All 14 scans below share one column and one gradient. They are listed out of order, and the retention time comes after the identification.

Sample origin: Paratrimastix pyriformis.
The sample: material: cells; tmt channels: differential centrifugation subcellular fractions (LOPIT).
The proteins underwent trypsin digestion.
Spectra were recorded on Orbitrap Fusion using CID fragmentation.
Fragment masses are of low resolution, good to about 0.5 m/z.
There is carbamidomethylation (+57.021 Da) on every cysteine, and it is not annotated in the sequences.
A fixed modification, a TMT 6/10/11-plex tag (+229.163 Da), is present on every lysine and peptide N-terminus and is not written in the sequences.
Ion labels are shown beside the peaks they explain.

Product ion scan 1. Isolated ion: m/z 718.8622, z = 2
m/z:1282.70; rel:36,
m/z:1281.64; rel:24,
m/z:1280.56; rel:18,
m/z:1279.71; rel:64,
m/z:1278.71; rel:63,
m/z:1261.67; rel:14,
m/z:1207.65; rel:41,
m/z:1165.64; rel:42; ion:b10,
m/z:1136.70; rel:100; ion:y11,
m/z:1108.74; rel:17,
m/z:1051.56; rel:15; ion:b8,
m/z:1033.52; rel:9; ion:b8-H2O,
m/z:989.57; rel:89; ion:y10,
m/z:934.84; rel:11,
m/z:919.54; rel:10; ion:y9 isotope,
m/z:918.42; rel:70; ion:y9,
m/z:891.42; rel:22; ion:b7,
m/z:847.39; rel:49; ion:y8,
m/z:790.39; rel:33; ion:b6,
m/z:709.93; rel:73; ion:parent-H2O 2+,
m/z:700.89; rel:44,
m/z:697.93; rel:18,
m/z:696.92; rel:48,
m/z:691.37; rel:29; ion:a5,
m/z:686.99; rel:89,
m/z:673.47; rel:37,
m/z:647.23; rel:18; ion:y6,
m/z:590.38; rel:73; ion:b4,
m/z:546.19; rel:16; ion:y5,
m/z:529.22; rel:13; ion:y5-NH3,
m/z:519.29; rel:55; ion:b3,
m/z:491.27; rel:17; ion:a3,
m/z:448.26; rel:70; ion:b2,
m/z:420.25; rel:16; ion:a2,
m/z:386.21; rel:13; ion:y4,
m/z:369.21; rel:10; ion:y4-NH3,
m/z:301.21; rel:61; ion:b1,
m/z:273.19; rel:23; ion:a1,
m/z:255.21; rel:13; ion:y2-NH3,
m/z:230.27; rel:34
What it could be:
1. AFAAEATCGGPR (99%)
tR = 63.8 min

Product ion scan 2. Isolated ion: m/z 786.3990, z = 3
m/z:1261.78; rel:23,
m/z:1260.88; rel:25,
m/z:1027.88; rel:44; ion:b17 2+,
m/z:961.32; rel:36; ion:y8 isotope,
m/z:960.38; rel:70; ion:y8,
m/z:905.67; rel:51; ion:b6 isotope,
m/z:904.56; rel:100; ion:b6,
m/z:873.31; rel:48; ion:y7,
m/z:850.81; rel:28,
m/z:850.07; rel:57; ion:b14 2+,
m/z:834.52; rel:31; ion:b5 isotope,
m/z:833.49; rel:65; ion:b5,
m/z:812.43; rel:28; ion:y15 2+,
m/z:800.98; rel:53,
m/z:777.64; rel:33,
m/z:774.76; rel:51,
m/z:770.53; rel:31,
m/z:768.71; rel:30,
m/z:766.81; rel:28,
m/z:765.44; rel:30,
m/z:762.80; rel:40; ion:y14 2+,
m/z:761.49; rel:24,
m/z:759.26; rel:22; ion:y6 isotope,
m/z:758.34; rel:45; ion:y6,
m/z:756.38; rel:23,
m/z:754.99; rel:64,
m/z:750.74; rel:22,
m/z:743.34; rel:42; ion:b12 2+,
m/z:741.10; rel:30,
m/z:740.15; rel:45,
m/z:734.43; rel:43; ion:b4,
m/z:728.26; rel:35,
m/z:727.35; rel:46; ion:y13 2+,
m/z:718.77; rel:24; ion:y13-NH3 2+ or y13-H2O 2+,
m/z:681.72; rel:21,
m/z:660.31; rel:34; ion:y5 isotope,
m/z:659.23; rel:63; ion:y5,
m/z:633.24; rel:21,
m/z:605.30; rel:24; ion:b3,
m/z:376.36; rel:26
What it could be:
1. VLYEVAPTASHSDVPEEER (99%)
tR = 86.1 min

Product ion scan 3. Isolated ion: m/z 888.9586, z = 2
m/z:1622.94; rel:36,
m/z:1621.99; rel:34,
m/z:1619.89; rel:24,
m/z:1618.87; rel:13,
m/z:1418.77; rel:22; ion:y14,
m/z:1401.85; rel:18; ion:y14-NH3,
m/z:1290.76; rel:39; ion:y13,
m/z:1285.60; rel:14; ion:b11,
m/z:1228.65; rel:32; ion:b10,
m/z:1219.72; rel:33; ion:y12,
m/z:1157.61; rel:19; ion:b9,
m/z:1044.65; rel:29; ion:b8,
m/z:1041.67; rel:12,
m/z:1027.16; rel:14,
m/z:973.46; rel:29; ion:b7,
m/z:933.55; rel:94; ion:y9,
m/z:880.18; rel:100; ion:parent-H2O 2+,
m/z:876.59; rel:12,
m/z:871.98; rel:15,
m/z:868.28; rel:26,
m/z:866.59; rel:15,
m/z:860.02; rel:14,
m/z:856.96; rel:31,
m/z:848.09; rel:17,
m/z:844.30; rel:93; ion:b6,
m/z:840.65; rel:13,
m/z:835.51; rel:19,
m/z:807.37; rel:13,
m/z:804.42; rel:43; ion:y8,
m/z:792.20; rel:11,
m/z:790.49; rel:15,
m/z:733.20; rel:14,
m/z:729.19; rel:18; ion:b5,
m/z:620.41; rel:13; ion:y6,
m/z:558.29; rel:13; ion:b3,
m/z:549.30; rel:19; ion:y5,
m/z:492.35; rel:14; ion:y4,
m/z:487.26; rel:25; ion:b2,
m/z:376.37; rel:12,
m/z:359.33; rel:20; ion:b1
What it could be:
1. EQAGNDEALAGFLGR (99%)
tR = 107.6 min

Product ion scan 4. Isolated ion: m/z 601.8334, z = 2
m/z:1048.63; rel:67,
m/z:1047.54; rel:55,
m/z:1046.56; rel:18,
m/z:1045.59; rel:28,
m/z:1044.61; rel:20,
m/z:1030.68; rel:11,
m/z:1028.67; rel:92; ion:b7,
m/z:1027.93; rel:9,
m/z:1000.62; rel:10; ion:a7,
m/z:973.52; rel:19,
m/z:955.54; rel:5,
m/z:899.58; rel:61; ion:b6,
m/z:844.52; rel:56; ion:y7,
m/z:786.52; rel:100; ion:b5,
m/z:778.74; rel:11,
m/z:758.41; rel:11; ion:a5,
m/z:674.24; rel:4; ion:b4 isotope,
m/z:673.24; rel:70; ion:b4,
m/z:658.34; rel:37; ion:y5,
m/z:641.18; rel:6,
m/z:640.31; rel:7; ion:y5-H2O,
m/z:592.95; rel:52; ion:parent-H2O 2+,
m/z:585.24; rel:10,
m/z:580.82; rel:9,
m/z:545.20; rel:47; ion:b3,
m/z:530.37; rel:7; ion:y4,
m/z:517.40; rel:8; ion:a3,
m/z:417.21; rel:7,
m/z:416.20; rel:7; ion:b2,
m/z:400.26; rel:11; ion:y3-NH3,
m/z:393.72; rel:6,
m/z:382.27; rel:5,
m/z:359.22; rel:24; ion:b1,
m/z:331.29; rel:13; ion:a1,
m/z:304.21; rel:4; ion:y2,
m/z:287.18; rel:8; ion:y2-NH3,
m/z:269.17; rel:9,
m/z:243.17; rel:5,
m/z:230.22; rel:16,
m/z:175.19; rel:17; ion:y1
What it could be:
1. EGEQILER (99%)
tR = 61.1 min

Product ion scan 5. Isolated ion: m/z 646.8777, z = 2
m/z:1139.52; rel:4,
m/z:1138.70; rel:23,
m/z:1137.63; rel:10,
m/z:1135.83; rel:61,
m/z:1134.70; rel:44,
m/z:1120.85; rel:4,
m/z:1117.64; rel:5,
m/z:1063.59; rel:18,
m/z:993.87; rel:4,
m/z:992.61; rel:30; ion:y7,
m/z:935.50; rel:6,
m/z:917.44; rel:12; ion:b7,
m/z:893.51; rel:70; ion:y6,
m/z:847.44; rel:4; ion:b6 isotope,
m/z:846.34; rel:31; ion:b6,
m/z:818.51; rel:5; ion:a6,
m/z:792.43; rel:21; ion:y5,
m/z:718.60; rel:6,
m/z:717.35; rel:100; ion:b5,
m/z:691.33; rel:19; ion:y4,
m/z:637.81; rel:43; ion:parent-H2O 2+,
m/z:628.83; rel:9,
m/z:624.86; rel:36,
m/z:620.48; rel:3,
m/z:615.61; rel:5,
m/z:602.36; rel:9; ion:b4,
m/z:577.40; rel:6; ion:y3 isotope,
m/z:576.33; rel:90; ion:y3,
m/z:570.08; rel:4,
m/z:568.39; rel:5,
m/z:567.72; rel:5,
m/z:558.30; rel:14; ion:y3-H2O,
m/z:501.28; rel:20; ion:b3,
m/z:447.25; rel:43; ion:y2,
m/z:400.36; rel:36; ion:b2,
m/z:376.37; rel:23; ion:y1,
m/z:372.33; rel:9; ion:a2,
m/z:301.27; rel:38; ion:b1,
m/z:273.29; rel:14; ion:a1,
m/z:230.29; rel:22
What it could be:
1. AVTTDEAK (99%)
tR = 53.2 min

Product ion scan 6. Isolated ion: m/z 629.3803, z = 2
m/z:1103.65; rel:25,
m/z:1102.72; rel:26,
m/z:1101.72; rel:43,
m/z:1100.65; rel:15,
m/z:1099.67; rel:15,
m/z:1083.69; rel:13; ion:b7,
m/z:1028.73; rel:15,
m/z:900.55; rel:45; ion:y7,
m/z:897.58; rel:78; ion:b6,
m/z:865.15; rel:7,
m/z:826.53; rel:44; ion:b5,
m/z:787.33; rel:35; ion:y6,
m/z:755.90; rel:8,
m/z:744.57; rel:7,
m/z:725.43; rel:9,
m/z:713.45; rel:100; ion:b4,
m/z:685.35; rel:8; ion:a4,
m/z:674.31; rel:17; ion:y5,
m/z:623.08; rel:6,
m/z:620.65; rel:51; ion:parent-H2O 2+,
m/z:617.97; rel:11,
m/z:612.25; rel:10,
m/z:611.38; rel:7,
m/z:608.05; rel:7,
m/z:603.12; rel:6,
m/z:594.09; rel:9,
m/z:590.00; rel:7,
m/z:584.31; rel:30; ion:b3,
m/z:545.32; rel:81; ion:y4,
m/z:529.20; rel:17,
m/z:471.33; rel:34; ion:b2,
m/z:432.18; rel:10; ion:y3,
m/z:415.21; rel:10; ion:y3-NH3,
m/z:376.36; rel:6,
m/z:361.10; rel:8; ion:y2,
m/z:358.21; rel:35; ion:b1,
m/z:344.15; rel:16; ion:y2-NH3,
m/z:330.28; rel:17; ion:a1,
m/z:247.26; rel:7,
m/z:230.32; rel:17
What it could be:
1. QLLEIAWR (99%)
tR = 120.3 min

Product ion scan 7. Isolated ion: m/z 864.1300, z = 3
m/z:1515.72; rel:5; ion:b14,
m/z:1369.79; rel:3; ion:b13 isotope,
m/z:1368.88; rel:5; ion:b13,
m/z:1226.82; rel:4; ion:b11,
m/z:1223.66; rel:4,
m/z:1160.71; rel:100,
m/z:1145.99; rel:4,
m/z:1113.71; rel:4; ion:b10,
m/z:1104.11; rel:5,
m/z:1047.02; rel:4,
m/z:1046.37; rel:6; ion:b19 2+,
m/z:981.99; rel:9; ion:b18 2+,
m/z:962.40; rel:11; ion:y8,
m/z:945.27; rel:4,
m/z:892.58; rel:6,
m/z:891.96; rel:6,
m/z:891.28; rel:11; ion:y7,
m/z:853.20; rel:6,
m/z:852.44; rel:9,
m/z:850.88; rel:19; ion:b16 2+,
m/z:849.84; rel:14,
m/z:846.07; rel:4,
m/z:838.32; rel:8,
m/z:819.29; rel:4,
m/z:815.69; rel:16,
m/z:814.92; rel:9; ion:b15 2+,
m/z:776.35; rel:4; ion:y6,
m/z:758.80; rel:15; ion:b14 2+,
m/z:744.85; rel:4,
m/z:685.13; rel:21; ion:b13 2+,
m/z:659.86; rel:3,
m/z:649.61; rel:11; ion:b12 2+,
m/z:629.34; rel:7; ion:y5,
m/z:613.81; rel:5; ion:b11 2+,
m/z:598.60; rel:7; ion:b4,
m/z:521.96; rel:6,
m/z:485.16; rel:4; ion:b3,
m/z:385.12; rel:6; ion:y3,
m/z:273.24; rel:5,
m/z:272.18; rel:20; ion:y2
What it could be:
1. AAIIGSDQGALAAFLADFEDIPR (99%)
tR = 184.1 min

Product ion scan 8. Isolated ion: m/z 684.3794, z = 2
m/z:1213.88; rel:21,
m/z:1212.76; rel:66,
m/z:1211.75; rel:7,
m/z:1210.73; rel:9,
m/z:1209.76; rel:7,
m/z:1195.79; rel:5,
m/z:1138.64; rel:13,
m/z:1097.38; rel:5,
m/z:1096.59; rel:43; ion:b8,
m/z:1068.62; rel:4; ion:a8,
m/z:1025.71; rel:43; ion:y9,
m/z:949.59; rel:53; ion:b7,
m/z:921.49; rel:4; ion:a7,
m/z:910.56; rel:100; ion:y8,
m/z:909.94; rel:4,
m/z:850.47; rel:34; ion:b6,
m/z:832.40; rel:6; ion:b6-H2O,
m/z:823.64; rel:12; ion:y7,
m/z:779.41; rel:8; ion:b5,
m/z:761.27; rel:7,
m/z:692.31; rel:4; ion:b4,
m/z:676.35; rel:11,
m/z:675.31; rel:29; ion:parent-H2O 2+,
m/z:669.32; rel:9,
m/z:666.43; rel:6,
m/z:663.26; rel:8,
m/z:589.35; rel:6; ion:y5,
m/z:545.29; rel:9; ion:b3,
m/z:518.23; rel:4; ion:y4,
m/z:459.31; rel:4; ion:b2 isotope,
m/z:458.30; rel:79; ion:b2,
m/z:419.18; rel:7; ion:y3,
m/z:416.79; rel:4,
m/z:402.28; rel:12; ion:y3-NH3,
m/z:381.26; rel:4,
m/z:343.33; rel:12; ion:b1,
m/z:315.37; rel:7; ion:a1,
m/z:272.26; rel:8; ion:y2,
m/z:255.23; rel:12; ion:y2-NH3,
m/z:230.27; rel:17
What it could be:
1. LDSFSAVFPR (99%)
tR = 126.5 min

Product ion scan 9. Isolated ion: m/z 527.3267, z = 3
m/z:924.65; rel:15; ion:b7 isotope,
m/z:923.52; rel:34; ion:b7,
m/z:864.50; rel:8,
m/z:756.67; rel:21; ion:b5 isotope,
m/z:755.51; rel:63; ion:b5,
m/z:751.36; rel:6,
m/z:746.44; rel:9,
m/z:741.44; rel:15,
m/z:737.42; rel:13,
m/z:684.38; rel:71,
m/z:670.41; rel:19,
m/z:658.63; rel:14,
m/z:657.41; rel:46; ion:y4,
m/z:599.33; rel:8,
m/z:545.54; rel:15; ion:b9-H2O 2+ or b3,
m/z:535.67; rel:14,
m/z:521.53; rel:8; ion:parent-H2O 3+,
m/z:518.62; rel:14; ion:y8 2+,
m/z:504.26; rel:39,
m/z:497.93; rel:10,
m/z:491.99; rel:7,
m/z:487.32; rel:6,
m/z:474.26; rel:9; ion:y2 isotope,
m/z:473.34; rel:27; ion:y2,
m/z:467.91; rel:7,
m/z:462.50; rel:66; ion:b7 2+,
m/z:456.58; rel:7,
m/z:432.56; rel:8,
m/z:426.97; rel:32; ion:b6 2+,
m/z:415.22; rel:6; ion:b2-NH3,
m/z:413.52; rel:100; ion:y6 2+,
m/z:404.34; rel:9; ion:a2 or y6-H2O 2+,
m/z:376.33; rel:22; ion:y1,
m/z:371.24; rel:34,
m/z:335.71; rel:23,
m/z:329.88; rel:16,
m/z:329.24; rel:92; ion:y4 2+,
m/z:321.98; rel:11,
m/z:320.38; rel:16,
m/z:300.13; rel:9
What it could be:
1. MAIPLPAPSPK (99%)
tR = 115.9 min

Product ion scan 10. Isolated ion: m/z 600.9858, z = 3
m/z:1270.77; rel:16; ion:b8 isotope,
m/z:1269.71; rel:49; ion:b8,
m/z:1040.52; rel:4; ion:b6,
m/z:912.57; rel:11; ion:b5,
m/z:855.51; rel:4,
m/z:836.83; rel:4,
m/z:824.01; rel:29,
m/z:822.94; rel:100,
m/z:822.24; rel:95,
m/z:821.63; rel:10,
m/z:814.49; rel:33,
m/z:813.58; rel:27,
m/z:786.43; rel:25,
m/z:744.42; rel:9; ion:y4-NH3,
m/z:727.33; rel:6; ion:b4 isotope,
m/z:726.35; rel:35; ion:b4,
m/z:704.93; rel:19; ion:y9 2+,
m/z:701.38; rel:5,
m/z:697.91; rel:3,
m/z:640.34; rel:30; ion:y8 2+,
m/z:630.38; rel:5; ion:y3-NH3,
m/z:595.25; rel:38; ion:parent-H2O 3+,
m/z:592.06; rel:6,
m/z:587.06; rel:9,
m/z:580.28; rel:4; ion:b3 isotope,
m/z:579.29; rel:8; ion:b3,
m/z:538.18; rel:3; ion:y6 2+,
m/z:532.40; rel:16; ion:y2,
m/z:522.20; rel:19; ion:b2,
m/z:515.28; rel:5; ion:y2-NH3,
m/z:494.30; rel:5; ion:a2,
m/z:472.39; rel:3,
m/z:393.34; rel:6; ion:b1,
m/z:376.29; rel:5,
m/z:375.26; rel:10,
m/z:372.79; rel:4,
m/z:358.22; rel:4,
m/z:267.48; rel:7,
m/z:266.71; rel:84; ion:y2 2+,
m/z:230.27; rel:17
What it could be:
1. YEGFWQNDKR (99%)
tR = 80.8 min

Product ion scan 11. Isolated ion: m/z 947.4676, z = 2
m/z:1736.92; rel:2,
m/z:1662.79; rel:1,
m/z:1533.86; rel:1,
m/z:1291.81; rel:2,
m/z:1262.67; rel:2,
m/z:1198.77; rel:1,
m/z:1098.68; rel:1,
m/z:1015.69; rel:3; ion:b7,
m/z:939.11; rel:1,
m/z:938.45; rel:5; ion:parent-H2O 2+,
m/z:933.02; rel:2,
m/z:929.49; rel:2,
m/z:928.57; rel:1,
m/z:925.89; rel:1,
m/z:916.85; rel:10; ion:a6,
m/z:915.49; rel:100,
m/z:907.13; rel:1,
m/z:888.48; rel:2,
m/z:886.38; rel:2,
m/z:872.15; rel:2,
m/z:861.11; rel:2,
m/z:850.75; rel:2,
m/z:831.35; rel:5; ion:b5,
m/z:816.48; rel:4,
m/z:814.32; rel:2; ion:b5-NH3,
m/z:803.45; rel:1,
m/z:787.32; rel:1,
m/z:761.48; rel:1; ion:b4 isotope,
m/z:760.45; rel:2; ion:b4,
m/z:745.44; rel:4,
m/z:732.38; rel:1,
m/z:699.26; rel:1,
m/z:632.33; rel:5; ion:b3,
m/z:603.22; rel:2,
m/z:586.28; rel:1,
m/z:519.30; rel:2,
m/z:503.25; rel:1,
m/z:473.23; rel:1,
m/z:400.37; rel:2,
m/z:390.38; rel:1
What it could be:
1. CLEQAIAM(ox)ELEEGR (99%)
tR = 126.3 min

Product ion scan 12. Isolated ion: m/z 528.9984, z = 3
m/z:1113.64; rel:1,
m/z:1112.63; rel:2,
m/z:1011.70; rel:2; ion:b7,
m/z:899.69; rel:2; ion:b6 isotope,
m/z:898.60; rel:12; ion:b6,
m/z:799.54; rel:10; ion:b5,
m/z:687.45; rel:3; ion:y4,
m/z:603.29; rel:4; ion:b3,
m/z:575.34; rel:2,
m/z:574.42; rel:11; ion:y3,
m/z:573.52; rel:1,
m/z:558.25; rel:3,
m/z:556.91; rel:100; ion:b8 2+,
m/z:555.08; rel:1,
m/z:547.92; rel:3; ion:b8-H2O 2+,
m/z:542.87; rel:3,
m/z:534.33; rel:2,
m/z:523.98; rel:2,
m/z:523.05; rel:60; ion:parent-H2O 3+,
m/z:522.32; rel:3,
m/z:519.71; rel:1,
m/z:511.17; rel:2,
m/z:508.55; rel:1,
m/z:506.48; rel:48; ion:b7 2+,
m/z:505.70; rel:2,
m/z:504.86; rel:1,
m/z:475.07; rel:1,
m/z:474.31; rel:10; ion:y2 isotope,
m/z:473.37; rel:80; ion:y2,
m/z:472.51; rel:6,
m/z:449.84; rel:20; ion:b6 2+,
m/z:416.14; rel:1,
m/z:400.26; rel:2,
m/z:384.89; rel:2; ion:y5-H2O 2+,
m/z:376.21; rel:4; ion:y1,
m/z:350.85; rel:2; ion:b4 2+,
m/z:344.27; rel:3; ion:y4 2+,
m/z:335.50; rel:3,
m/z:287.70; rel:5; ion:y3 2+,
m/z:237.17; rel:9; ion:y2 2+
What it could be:
1. MELPVVLTPK (99%)
tR = 129.5 min

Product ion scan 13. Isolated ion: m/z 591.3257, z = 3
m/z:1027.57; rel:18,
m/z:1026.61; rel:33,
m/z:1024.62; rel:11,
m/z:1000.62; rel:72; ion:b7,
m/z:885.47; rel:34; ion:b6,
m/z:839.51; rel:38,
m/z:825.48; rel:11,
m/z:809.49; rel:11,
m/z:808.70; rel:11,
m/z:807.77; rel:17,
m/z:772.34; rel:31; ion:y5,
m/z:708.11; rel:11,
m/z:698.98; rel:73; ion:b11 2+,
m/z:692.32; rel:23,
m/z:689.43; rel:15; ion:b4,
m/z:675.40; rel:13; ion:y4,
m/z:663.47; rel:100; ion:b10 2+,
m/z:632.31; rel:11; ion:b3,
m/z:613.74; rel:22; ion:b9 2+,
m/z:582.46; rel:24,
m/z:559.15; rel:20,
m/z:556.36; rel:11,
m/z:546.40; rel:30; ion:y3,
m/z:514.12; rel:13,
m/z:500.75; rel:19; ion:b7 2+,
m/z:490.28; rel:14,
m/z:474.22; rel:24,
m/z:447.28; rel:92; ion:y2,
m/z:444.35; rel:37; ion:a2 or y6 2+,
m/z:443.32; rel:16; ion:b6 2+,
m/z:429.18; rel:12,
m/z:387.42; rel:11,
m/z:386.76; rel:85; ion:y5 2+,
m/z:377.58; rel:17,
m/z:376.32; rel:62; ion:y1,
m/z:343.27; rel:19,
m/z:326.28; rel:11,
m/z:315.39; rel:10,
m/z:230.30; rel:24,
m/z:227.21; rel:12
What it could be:
1. ELCGPVDPEVAK (99%)
tR = 94.4 min

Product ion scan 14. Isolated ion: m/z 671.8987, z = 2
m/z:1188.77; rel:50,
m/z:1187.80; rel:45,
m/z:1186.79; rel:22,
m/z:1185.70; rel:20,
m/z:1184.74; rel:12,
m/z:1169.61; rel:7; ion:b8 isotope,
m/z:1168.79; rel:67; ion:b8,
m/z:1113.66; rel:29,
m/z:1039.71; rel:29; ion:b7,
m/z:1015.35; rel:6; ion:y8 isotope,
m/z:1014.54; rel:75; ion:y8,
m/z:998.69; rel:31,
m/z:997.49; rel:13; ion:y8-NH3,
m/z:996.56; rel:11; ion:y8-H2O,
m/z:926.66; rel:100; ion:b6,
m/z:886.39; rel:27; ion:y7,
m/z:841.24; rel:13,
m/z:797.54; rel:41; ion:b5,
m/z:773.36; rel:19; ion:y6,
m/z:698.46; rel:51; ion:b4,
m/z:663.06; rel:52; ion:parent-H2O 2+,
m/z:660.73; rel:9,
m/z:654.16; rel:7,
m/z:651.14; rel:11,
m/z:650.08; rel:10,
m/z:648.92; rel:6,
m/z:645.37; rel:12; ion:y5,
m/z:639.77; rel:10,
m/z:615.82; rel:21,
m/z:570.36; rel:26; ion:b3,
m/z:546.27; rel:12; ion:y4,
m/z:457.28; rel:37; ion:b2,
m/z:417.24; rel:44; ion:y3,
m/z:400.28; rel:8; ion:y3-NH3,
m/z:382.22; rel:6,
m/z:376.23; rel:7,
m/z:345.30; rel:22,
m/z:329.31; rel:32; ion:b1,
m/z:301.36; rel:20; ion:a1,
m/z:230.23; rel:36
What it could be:
1. VQLQVELER (99%)
tR = 94.2 min